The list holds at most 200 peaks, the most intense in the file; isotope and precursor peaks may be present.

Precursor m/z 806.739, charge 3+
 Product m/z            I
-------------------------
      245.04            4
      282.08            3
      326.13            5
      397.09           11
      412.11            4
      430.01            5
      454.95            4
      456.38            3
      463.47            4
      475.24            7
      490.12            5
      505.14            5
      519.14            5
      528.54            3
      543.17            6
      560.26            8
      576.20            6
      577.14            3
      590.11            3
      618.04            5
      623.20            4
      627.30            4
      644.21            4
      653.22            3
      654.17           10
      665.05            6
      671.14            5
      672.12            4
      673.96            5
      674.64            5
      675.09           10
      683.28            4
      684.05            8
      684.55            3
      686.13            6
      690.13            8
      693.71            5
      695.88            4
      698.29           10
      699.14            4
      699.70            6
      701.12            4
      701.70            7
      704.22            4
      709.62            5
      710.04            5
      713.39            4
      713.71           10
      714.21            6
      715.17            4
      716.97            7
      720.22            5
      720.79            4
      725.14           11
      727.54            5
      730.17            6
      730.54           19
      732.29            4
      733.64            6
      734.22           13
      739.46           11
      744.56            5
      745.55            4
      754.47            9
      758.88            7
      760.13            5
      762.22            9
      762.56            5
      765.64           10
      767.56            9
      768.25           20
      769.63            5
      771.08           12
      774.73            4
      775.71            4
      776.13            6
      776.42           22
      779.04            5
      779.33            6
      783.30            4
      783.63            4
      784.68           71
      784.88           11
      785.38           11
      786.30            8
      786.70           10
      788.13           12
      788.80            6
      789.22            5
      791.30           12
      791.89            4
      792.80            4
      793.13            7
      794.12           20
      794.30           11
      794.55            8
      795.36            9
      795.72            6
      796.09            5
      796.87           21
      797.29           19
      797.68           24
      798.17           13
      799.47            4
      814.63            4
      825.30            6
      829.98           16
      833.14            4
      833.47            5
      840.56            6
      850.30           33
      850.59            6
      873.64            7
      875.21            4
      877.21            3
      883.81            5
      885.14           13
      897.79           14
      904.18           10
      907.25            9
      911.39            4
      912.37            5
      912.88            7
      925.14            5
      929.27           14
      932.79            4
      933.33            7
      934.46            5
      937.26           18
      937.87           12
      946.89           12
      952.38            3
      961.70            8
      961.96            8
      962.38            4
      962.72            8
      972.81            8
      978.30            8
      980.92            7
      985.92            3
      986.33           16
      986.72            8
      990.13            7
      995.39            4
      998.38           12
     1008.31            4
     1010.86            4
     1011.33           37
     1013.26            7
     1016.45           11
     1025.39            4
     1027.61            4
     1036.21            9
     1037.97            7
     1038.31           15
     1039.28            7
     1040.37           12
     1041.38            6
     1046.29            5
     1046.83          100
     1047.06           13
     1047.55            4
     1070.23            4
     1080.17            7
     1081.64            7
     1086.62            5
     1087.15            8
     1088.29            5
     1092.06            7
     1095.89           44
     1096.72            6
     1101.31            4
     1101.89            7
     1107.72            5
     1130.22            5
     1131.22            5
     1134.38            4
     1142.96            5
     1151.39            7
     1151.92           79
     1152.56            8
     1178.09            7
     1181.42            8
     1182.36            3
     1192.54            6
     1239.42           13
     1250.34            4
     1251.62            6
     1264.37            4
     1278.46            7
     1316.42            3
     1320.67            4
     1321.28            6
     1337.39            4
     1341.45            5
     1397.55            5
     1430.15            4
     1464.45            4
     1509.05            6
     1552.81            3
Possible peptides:
1. IMNHKNSLTFPDDNDISKEAK with an M+1 precursor 0.45
Observed mass: 2417.195 Da (M+1 peak)
Fragment ions:
245.04,b2+
475.24,y4+
690.13,y12++
725.14,y19+++
734.22,b19+++
788.13,y14-H2O++
796.87,y14++
897.79,y16++
961.70,y17++
1036.21,b18++

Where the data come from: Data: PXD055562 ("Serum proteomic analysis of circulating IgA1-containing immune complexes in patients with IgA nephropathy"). Sample species: Homo sapiens. The proteins were cleaved with trypsin. Mass spectrometer LTQ Orbitrap Velos, fragmentation CID. Fragment tolerance: 0.5 m/z.